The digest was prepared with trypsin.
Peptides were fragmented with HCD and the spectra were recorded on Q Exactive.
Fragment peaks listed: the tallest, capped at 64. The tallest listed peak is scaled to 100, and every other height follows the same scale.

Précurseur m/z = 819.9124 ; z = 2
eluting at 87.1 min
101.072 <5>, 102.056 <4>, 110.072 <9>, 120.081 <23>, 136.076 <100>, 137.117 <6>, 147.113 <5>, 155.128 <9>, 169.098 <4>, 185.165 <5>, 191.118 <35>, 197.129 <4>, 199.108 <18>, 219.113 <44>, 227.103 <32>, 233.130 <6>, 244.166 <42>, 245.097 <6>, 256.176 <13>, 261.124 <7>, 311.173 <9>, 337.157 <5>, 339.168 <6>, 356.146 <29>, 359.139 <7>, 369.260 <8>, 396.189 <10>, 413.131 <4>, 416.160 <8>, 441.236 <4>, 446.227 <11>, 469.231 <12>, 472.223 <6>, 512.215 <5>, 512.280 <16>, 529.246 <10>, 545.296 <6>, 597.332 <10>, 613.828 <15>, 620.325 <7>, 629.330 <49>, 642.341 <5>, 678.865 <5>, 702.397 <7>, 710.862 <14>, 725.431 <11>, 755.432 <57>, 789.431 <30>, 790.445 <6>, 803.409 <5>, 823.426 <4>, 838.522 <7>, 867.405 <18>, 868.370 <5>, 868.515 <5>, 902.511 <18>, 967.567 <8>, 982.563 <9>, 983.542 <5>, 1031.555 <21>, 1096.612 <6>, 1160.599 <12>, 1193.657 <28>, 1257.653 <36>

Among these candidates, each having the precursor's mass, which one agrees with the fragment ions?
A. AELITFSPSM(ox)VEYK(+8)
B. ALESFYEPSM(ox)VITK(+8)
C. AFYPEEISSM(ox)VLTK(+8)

Chosen: C (AFYPEEISSM(ox)VLTK(+8)). Matched b and y ions by option: 1 for A, 4 for B and 12 for C.

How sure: high
Ion assignments: 155.13 y1, 256.18 y2, 369.26 y3, 702.40 y6, 789.43 y7, 902.51 y8, 1031.56 y9, 1160.60 y10, 1257.65 y11, 629.33 y11^2+, 710.86 y12^2+, 219.11 b2, 137.12 y1-H2O, 725.43 y7-CH4SO, 1193.66 y11-CH4SO, 597.33 y11-CH4SO^2+, 620.33 y11-H2O^2+, 678.87 y12-CH4SO^2+, 191.12 a2, 199.11 internal PE-CO, 227.10 internal PE, 233.13 internal YP-CO, 261.12 internal YP, 356.15 internal PEE, 469.23 internal PEEI, 102.06 E immonium, 120.08 F immonium, 136.08 Y immonium